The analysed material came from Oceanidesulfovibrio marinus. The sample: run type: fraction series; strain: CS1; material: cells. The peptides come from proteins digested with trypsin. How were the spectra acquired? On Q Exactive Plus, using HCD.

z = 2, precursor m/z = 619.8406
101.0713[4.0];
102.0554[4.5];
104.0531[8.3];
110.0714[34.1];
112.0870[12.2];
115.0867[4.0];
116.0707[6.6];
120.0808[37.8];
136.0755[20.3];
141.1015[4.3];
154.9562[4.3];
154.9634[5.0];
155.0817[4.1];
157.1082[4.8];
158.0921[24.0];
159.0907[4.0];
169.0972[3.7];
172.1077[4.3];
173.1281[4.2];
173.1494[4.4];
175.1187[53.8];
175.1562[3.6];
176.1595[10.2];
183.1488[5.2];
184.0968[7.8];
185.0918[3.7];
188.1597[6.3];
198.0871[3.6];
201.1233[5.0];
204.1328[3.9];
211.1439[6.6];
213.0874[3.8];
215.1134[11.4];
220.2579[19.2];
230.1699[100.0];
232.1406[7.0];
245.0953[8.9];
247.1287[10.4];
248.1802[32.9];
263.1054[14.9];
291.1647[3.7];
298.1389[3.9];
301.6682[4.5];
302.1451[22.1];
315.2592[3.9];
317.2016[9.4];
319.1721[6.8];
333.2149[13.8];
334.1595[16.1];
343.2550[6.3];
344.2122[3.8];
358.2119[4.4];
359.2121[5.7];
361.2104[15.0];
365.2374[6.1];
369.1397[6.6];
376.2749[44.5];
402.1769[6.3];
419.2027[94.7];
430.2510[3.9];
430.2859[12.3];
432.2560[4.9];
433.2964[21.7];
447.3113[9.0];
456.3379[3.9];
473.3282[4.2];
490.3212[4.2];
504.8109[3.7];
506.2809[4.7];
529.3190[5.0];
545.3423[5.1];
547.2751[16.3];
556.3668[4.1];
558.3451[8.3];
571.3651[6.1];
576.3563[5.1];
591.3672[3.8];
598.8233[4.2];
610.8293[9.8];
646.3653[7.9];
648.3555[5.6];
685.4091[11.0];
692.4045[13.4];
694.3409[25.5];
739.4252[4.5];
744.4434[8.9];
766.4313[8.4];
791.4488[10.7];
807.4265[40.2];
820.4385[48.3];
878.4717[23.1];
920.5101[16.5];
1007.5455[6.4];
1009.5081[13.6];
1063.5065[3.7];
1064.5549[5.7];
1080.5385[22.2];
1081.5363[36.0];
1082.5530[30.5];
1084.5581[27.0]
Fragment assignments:
102.06,Imm-E
104.05,Imm-M
112.09,Imm-R-NH3
120.08,Imm-F
157.11,y1-H2O
158.09,y1-NH3
175.12,y1
215.11,y2-NH3
230.17,intact tag
232.14,y2
302.15,y3-NH3
319.17,y3
333.21,a1
361.21,b1
432.26,y4
545.34,y5
547.28,b3
692.40,y6
694.34,b4
807.43,b5
878.47,y8
920.51,b6
1007.55,b7
1064.55,b8
Shortlist:
1. [+229.1629]-MGEFLISGR (0.99)
PTMs: a TMT 6/10/11-plex tag on the N-terminus; Elemental formula: C52[13C]4H92N13[15N]O15S; Precursor error: -2.0 ppm; Explained intensity: 37%; Bond coverage: 7 of 8; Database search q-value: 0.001; Protein: aminomethyltransferase (gcvT, A0A6P1ZJM9); Peptide ends: one end was not made by the enzyme; Residues whose order the peaks leave open: G2-E3